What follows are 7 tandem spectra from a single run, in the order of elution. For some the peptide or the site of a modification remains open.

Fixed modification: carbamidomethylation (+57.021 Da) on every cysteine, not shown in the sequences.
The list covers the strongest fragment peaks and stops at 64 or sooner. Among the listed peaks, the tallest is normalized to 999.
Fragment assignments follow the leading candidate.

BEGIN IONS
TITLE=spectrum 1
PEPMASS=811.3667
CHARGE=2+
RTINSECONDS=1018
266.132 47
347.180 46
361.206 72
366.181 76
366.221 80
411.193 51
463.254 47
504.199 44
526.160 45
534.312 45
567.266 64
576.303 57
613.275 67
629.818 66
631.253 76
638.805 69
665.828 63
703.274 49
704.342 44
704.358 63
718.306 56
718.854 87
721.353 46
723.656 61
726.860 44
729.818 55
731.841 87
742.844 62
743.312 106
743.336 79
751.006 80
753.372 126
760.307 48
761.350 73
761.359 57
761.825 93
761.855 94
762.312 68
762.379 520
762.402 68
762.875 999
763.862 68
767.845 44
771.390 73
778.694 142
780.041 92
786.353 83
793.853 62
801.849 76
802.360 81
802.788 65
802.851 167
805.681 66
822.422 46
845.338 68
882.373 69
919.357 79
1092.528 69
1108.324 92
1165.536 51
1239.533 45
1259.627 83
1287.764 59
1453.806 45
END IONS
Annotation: b3-H2O 347.180; y3 361.206; y12-H3PO4²⁺ 629.818; b5 631.253; y6 704.358; y13²⁺ 742.844; b6 760.307; precursor-H3PO4²⁺ 762.379; precursor-H2O²⁺ 802.360; precursor-NH3²⁺ 802.851; y11-H2O 1239.533
Candidate: HQVS[+79.9663]VEGTNQTDVK (probable, 90%)
Calculated monoisotopic mass: 1620.7145 Da | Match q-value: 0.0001 | Order not shown by the fragments: Q2-V5, G7-T8, N9-T11, D12-K14

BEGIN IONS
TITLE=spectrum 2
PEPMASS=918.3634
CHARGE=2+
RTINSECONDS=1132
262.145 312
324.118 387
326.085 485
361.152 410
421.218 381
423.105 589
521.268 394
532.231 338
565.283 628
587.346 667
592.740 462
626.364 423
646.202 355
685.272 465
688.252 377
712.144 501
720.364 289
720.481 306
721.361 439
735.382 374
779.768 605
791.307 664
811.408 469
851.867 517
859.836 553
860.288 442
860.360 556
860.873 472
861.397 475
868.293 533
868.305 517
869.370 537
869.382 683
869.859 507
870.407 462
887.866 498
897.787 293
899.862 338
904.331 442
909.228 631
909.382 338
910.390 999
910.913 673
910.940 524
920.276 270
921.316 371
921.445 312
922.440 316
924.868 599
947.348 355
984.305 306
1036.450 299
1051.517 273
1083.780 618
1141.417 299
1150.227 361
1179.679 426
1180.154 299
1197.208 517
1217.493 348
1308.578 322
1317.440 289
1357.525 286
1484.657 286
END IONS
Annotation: a2 326.085; b3-H2O 423.105; y5 521.268; b6-H3PO4 688.252; y7 720.364; precursor-H3PO4²⁺ 869.370; b8-H3PO4 904.331; y9 921.445; y9 M+1 922.440; b8-H2O 984.305; b11-H3PO4 1217.493; y12 1308.578
Candidate: S[+79.9663]WSSEEESNQATGTSR (favoured, 65%); SWSS[+79.9663]EEESNQATGTSR (outside chance, 15%); SWS[+79.9663]SEEESNQATGTSR (outside chance, 5%)

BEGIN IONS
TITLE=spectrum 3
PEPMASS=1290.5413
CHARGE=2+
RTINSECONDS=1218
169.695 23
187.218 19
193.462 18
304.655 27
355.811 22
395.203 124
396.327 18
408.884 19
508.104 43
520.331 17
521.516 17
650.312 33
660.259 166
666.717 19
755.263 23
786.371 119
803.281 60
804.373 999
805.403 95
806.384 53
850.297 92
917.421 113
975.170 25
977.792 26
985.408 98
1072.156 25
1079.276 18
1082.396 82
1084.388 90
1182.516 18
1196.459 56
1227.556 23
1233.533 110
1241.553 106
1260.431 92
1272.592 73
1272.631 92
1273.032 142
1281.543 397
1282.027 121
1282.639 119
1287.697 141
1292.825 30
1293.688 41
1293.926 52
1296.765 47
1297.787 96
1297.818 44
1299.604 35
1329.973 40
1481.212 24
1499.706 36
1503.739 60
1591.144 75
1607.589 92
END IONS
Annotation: b6 660.259; y8-H2O 786.371; y8 804.373; b10 1082.396; precursor-H3PO4²⁺ 1241.553; y13 1272.592; precursor-H2O²⁺ 1281.543; precursor-NH3²⁺ 1282.027
Candidate: QENSSNSS[+79.9663]PAPEPNSAVPSDGTEAK (uncertain, 45%); QENSSNS[+79.9663]SPAPEPNSAVPSDGTEAK (outside chance, 10%)

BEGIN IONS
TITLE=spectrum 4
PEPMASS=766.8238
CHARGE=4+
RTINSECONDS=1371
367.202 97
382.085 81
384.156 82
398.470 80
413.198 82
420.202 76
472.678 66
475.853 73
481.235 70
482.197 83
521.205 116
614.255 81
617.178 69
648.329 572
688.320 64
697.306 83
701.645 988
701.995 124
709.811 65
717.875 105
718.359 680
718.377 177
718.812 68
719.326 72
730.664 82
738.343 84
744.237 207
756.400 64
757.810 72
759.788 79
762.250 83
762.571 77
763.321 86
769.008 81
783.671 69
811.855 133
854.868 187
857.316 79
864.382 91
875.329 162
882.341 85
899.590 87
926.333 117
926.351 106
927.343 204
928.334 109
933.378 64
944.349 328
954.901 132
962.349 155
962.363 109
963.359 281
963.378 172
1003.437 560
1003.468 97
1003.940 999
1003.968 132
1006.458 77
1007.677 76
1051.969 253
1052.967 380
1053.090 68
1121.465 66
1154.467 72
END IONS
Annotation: b8-H2O²⁺ 472.678; b9-H2O²⁺ 521.205; b11²⁺ 614.255; y19³⁺ 701.645; y12-H2O²⁺ 709.811; y12²⁺ 718.812; y20³⁺ 730.664; b6-H2O 744.237; b6 762.250; precursor-NH3⁴⁺ 762.571; y15²⁺ 854.868; b7-H2O 857.316; b8-H3PO4 864.382; b7 875.329; b8-H2O 944.349; y17²⁺ 954.901; b8 962.363; y18²⁺ 1003.437; y18²⁺ M+1 1003.940; y19²⁺ 1051.969
Candidate: EQS[+79.9663]HAEISPPAESGQAVEECKEEGEEK (probable, 90%)
Calculated monoisotopic mass: 3063.2652 Da | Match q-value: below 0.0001 | Order not shown by the fragments: E1-E6, S13-Q15, A16-K27

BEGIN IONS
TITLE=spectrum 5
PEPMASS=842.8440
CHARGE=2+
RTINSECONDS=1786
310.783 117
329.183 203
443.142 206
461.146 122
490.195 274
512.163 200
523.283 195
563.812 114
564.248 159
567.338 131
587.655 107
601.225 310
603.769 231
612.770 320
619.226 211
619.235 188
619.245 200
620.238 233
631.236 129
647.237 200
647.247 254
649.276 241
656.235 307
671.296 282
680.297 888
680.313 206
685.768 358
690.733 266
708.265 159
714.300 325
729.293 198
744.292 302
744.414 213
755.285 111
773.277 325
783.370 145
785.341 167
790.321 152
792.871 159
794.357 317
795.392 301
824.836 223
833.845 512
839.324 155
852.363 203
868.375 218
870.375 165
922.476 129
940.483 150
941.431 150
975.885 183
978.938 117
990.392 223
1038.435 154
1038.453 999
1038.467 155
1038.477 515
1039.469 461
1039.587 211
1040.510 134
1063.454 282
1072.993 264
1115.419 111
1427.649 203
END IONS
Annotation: b4-H2O 443.142; b4 461.146; y11-H2O²⁺ 603.769; y11²⁺ 612.770; a5 619.235; b5 647.237; b6 744.292; precursor-H2O²⁺ 833.845; y8-H2O 852.363; y8 870.375; y10-H3PO4 940.483; y10 1038.467; b11-H2O 1115.419
Candidate: EESDWPASGSSS[+79.9663]PLR (uncertain, 55%); EESDWPASGS[+79.9663]SSPLR (outside chance, 15%); EESDWPASGSS[+79.9663]SPLR (outside chance, 10%); EESDWPAS[+79.9663]GSSSPLR (outside chance, 5%)

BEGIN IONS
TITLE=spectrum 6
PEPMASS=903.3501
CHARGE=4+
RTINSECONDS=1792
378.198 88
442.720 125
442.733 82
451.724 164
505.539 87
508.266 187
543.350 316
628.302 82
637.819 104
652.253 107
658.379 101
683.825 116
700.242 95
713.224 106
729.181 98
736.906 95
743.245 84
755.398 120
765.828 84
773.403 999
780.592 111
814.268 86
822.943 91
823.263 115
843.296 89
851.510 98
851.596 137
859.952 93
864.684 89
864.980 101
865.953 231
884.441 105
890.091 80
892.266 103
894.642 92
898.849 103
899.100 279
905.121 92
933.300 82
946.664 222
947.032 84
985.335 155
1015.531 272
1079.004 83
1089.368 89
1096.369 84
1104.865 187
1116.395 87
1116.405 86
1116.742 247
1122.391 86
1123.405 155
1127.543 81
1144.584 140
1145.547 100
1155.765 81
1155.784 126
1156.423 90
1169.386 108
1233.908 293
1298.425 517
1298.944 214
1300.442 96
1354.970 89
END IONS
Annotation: y7-H2O²⁺ 378.198; y8-H2O²⁺ 442.720; y8²⁺ 451.724; y9²⁺ 508.266; y5 543.350; y11-H2O²⁺ 628.302; y6 658.379; b18³⁺ 736.906; y7-H2O 755.398; y7 773.403; b20³⁺ 822.943; b21³⁺ 865.953; y8-H2O 884.441; precursor-H2O⁴⁺ 898.849; precursor-NH3⁴⁺ 899.100; b23³⁺ 946.664; y9 1015.531; b27³⁺ 1089.368; b18²⁺ 1104.865; b28³⁺ 1122.391; y10-NH3 1127.543; y10 1144.584; b19²⁺ 1169.386; b20²⁺ 1233.908; b21²⁺ 1298.425; b22²⁺ 1354.970
Candidate: VDEEDSDEESHHDEMS[+79.9663]EQEEELEDDPTVVK (outside chance, 35%); VDEEDS[+79.9663]DEESHHDEMSEQEEELEDDPTVVK (outside chance, 30%); VDEEDSDEES[+79.9663]HHDEMSEQEEELEDDPTVVK (outside chance, 25%)

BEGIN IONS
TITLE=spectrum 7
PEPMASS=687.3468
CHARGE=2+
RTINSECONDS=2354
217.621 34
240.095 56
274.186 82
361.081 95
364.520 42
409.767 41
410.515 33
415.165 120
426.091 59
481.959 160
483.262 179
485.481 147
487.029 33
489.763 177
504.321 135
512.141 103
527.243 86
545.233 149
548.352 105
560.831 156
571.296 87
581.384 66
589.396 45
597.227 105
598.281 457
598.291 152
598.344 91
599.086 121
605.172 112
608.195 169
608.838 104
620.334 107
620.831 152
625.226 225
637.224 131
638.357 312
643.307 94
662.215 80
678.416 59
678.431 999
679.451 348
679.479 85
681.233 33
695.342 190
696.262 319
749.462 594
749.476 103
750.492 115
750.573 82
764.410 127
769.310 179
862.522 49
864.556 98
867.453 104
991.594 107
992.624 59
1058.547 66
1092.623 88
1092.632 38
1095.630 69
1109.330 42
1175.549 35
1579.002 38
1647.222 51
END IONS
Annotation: y2 274.186; int PPLPV 504.321; b4 512.141; b5-H3PO4 527.243; y5 581.384; a5 597.227; b6-H3PO4 598.281; b5-NH3 608.195; b5 625.226; precursor-H3PO4²⁺ 638.357; y6 678.431; b7-H3PO4 695.342; b6 696.262; y7 749.462; y9 991.594; y10 1092.632
Candidate: NS[+79.9663]TELAPPLPVR (probable, 85%); NST[+79.9663]ELAPPLPVR (outside chance, 15%)
Calculated monoisotopic mass: 1372.6752 Da | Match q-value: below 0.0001 | Order not shown by the fragments: N1-S2, P8-P10, V11-R12

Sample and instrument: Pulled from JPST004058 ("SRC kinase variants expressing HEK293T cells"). The sample comes from Homo sapiens. Recorded for this sample: strain: HEK293T; material: cell lysate; extract: TiO2 phosphopeptide enrichment; genotype: GFP only (control). Proteolysis: trypsin.